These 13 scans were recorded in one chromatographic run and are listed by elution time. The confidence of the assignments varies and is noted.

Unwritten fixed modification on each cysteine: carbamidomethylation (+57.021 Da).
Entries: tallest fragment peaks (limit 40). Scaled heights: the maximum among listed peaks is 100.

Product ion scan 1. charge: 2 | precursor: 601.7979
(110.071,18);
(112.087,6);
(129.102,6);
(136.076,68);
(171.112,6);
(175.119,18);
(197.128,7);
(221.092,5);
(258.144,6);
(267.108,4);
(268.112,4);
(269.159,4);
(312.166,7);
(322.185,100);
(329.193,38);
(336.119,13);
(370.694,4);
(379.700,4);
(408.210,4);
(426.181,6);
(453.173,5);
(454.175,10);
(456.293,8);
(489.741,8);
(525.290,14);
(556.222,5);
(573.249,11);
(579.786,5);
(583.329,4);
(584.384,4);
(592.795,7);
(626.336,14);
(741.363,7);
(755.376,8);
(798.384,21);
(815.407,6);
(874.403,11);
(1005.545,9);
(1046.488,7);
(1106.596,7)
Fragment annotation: 175.119 [y1]; 329.193 [y3]; 322.185 [y6++]; 379.700 [y7++]; 815.407 [y8]; 408.210 [y8++]; 489.741 [y9++]; 874.403 [b8]; 312.166 [y3-NH3]; 525.290 [y5-NH3]; 626.336 [y6-NH3]; 741.363 [y7-NH3]; 370.694 [y7-H2O++]; 798.384 [y8-NH3]; 197.128 [a2]; 592.795 [prec-H2O++]; 221.092 [int(YG)]; 336.119 [int(YGD)]; 112.087 [immonium R-NH3]; 136.076 [immonium Y]
Leading candidate: Q[Ammonia-loss]LYGDTGRPGR
Certainty: moderate, 75%
Lower-ranked matches: nothing close
Measured neutral mass: 1201.581 Da

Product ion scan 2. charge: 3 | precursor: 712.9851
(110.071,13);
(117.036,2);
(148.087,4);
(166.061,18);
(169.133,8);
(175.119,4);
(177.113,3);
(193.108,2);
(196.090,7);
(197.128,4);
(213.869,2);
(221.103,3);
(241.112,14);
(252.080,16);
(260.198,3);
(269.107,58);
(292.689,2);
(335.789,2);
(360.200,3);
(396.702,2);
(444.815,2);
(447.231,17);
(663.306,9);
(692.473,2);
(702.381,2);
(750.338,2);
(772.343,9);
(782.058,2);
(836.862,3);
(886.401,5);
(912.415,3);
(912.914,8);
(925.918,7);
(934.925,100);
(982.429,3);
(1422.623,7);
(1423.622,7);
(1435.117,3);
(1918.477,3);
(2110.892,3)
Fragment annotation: 175.119 [y1]; 360.200 [y3]; 447.231 [y4]; 663.306 [y6]; 836.862 [y16++]; 886.401 [y17++]; 934.925 [y18++]; 269.107 [b2]; 925.918 [y18-H2O++]; 241.112 [a2]; 169.133 [int(PV-CO)]; 197.128 [int(PV)]; 110.071 [immonium H]
Leading candidate: MHPVEGICSSGTPVTDSQGR + a sodium ion in place of a proton (+21.982 Da) (site open)
Certainty: weak, 40%
Lower-ranked matches: nothing close
Measured neutral mass: 2135.933 Da

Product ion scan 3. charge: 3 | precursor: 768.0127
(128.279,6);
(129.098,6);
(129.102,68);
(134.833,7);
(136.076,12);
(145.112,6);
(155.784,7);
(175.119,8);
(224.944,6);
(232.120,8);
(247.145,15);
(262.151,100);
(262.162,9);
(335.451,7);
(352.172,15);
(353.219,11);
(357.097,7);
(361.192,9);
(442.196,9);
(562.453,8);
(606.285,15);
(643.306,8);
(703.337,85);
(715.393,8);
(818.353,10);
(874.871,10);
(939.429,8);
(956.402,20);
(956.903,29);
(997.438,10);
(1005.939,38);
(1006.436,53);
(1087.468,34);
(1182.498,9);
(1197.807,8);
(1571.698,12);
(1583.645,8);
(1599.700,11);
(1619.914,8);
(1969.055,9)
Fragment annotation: 175.119 [y1]; 262.151 [y2]; 606.285 [y6]; 703.337 [y7]; 352.172 [y7++]; 874.871 [y17++]; 956.402 [y18++]; 1005.939 [y19++]; 1087.468 [y20++]; 1182.498 [b9]; 1599.700 [b14]; 1571.698 [a14]; 442.196 [int(PGTAD)]; 136.076 [immonium Y]; 956.903 [y18++ isotope]; 1006.436 [y19++ isotope]
Leading candidate: KYVYNYEAESSSGVPGTADSR, carrying a sodium ion in place of a proton (+21.982 Da) at an undetermined site
Certainty: weak, 40%
Lower-ranked matches: nothing close
Measured neutral mass: 2301.016 Da

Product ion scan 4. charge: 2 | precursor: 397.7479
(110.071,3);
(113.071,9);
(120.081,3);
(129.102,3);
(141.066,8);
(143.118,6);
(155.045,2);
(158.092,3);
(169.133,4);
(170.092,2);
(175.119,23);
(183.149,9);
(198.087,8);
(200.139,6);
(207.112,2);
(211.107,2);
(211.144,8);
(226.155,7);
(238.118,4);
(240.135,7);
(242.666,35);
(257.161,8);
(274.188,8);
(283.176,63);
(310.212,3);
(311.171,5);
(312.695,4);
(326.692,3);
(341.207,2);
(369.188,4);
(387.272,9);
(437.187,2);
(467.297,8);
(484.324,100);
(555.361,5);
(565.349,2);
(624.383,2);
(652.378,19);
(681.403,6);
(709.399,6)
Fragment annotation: 175.119 [y1]; 274.188 [y2]; 387.272 [y3]; 484.324 [y4]; 242.666 [y4++]; 555.361 [y5]; 624.383 [y6]; 312.695 [y6++]; 240.135 [b3]; 311.171 [b4]; 158.092 [y1-NH3]; 257.161 [y2-NH3]; 467.297 [y4-NH3]; 143.118 [a2]; 283.176 [a4]; 113.071 [int(S[Dehydrated]A-CO)]; 141.066 [int(S[Dehydrated]A)]; 183.149 [int(PI-CO)]; 211.144 [int(PI)]; 238.118 [int(S[Dehydrated]AP)]; 310.212 [int(PIV)]
Leading candidate: GLS[Dehydrated]APIVR
Certainty: strong, 85%
Lower-ranked matches: nothing close
Chemical formula: C36H63N11O9 | Precursor error: +0.3 ppm | Bond coverage: 6 of 7 | Measured neutral mass: 793.481 Da

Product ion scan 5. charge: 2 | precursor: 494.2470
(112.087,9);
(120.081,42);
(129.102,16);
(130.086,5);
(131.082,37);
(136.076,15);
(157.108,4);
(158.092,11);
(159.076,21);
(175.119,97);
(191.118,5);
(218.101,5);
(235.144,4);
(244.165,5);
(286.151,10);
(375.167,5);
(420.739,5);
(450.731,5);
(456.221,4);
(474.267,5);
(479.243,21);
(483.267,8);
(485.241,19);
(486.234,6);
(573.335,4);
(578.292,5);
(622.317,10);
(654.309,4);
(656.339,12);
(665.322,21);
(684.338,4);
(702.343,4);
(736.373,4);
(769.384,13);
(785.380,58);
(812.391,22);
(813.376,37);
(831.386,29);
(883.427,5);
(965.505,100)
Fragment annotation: nothing assigned
Leading candidate: unknown
Measured neutral mass: 986.479 Da

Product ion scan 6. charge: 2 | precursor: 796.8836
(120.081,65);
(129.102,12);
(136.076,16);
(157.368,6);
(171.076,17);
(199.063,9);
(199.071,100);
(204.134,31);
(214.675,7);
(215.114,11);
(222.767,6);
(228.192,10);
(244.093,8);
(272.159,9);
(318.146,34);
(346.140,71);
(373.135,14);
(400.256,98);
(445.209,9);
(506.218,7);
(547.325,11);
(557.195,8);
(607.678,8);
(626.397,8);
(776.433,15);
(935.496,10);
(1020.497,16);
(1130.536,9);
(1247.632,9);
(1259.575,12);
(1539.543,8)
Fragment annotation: 204.134 [y2]; 400.256 [y4]; 547.325 [y5]; 776.433 [y8]; 1020.497 [y10]; 1247.632 [y12]; 199.071 [b2]; 346.140 [b3]; 445.209 [b4]; 129.102 [y1-H2O]; 171.076 [a2]; 318.146 [a3]; 244.093 [int(QD)]; 373.135 [int(QDE)]; 120.081 [immonium F]
Leading candidate: [Delta:H(2)C(2)]-DGFVQDEGATFPVGK
Certainty: strong, 85%
Lower-ranked matches: nothing close
Precursor error: +0.5 ppm | Bond coverage: 8 of 14 | Measured neutral mass: 1591.753 Da

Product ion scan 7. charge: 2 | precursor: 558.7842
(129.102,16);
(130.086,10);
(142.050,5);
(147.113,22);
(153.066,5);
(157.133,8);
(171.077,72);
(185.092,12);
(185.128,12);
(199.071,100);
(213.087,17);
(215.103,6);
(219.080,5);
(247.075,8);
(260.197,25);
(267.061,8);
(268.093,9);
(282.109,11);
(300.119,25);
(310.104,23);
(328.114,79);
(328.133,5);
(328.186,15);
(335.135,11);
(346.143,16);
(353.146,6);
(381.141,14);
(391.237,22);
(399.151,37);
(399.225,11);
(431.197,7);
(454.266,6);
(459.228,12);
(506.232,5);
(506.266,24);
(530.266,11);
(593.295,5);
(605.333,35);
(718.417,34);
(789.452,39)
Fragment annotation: 147.113 [y1]; 260.197 [y2]; 391.237 [y3]; 506.266 [y4]; 605.333 [y5]; 718.417 [y6]; 789.452 [y7]; 142.050 [b1]; 199.071 [b2]; 328.114 [b3]; 399.151 [b4]; 129.102 [y1-H2O]; 130.086 [y1-NH3]; 310.104 [b3-H2O]; 381.141 [b4-H2O]; 593.295 [b6-H2O]; 171.077 [a2]; 300.119 [a3]; 157.133 [int(AL-CO)]; 185.128 [int(AL)]; 215.103 [int(VD)]; 219.080 [int(DM-CO)]; 247.075 [int(DM)]; 328.186 [int(LVD)]; 346.143 [int(VDM)]; 399.225 [int(ALVD)]; 459.228 [int(LVDM)]
Leading candidate: [Delta:H(2)C(2)]-DGEALVDMLK
Certainty: strong, 85%
Lower-ranked matches: nothing close
Precursor error: +0.5 ppm | Bond coverage: 9 of 9 | Measured neutral mass: 1115.554 Da

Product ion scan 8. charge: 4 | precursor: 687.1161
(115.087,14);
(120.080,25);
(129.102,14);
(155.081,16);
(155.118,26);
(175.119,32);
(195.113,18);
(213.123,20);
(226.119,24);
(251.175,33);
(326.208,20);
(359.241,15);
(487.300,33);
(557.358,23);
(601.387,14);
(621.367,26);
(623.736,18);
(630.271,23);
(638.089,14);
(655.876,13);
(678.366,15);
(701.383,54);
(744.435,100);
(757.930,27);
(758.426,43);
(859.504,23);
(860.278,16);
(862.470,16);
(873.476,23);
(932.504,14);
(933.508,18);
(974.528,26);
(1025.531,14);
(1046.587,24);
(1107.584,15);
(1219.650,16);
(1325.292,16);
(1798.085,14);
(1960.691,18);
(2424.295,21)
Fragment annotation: 175.119 [y1]; 359.241 [y3]; 487.300 [y4]; 744.435 [y7]; 873.476 [y8]; 974.528 [y9]; 621.367 [b10++]; 701.383 [b11++]; 757.930 [b12++]; 251.175 [b2-NH3]; 758.426 [b12++ isotope]
Leading candidate: [Delta:H(2)C(2)]-LKYETTIRPICLPCTEGSIQALR
Certainty: very weak, 30%
Lower-ranked matches: nothing close
Measured neutral mass: 2744.435 Da

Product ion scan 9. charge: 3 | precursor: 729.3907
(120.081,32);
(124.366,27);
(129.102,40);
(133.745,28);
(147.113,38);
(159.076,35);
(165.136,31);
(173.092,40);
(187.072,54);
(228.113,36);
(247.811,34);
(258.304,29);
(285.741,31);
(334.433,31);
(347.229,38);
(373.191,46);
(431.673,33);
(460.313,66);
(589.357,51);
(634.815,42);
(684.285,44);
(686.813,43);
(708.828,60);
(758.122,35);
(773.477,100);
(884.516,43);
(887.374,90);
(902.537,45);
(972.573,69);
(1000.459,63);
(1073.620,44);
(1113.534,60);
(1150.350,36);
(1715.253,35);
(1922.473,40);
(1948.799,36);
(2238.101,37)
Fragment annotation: 147.113 [y1]; 347.229 [y3]; 460.313 [y4]; 589.357 [y5]; 773.477 [y7]; 972.573 [y9]; 1073.620 [y10]; 187.072 [b2]; 887.374 [b8]; 1000.459 [b9]; 1113.534 [b10]; 129.102 [y1-H2O]; 884.516 [y8-NH3]; 159.076 [a2]; 173.092 [int(TA)]
Leading candidate: N[Deamidated]AQGEEKEILTAQALELSLK
Certainty: strong, 95%
Lower-ranked matches: nothing close
Chemical formula: C94H160N24O35 | Precursor error: +1.1 ppm | Bond coverage: 10 of 19 | Measured neutral mass: 2185.150 Da

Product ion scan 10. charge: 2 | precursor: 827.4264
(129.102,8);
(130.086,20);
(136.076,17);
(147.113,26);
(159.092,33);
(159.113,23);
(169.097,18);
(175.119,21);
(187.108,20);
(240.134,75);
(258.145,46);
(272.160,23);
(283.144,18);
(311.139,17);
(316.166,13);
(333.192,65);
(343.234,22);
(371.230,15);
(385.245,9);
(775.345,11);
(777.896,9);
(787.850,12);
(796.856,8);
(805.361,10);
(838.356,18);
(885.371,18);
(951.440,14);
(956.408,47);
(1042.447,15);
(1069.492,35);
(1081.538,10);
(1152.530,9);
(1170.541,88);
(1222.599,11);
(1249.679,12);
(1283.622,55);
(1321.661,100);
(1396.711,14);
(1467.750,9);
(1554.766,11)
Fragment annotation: 147.113 [y1]; 333.192 [y2]; 885.371 [y7]; 956.408 [y8]; 1069.492 [y9]; 1170.541 [y10]; 1283.622 [y11]; 1396.711 [y12]; 1467.750 [y13]; 1554.766 [y14]; 777.896 [y14++]; 187.108 [b2]; 258.145 [b3]; 371.230 [b4]; 1321.661 [b13]; 129.102 [y1-H2O]; 130.086 [y1-NH3]; 316.166 [y2-NH3]; 1152.530 [y10-H2O]; 169.097 [b2-H2O]; 240.134 [b3-H2O]; 159.113 [a2]; 343.234 [a4]; 272.160 [int(SAL)]; 385.245 [int(SALL)]; 159.092 [immonium W]
Leading candidate: VSALLTLAEQTGDWK, carrying a sodium ion in place of a proton (+21.982 Da) at an undetermined site
Certainty: strong, 90%
Lower-ranked matches: nothing close
Measured neutral mass: 1652.838 Da

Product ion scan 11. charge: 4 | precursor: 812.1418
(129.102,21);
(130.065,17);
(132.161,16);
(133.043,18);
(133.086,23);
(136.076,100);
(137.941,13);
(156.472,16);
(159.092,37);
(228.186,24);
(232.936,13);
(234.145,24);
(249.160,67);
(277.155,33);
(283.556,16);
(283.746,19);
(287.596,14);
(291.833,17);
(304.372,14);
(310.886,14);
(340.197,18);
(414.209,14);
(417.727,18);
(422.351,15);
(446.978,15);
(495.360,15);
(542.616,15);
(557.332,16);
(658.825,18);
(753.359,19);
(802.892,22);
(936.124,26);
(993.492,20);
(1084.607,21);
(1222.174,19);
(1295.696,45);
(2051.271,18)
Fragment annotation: 234.145 [y2]; 1084.607 [y9]; 1295.696 [y11]; 277.155 [b2]; 129.102 [y1-H2O]; 249.160 [a2]; 340.197 [int(PNK)]; 136.076 [immonium Y]; 159.092 [immonium W]
Leading candidate: LYYPSQDDDHSDTLWIPNKEYFLGLSK via the M+1 peak
Certainty: weak, 60%
Lower-ranked matches: nothing close
Measured neutral mass: 3244.538 Da (M+1 peak)

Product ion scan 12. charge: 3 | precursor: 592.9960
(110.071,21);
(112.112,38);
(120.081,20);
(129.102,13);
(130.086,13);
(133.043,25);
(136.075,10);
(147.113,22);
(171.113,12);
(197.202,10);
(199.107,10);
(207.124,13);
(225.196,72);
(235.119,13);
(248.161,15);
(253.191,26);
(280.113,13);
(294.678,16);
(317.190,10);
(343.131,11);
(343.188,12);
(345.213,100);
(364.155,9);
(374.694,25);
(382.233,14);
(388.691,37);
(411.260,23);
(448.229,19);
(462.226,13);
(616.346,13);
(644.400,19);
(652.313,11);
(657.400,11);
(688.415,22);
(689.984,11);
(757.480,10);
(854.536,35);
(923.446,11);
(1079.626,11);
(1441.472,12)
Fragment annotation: 147.113 [y1]; 248.161 [y2]; 345.213 [y3]; 644.400 [y6]; 757.480 [y7]; 854.536 [y8]; 253.191 [b2]; 382.233 [b3]; 616.346 [b5]; 388.691 [b6++]; 923.446 [b7]; 462.226 [b7++]; 129.102 [y1-H2O]; 130.086 [y1-NH3]; 112.112 [a1]; 225.196 [a2]; 171.113 [int(PT-CO)]; 199.107 [int(PT)]; 207.124 [int(PH-CO)]; 235.119 [int(PH)]; 411.260 [int(PLSL)]; 110.071 [immonium H]; 120.081 [immonium F]; 133.043 [immonium C(cam)]
Leading candidate: [Delta:H(2)C(2)]-LLEPHCFPLSLVPTK
Certainty: strong, 90%
Lower-ranked matches: nothing close
Precursor error: +1.0 ppm | Bond coverage: 10 of 14 | Measured neutral mass: 1775.966 Da

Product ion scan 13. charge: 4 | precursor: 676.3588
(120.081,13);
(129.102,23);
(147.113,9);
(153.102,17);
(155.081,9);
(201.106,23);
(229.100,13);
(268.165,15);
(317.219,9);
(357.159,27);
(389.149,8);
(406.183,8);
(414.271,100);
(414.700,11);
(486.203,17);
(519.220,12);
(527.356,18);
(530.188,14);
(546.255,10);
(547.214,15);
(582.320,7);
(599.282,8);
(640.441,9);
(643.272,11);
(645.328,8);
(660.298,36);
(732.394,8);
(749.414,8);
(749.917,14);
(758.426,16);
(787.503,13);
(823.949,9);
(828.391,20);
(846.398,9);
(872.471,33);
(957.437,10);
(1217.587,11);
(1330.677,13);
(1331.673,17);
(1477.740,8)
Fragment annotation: 147.113 [y1]; 317.219 [y3]; 414.271 [y4]; 527.356 [y5]; 640.441 [y6]; 787.503 [y7]; 758.426 [y13++]; 823.949 [y14++]; 872.471 [y15++]; 547.214 [b5]; 660.298 [b6]; 846.398 [b8]; 129.102 [y1-H2O]; 749.414 [y13-H2O++]; 749.917 [y13-NH3++]; 530.188 [b5-NH3]; 643.272 [b6-NH3]; 828.391 [b8-H2O]; 519.220 [a5]; 155.081 [int(PG)]; 201.106 [int(PM-CO)]; 229.100 [int(PM)]; 268.165 [int(IPG)]; 357.159 [int(PMQ)]; 389.149 [int(MQE)]; 486.203 [int(PMQE)]; 546.255 [int(PN[Deamidated]GYL)]; 599.282 [int(PMQEL)]; 645.328 [int(PN[Deamidated]GYLV)]; 120.081 [immonium F]
Leading candidate: NPN[Deamidated]GYLVSIPMQELDDKFIIPGLK
Certainty: strong, 85%
Lower-ranked matches: N[Deamidated]PNGYLVSIPMQELDDKFIIPGLK, very weak, 10%
Chemical formula: C124H196N28O37S | Precursor error: +0.9 ppm | Bond coverage: 12 of 23 | Measured neutral mass: 2701.406 Da

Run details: Digestion protease: trypsin. What were the spectra measured on? Q Exactive.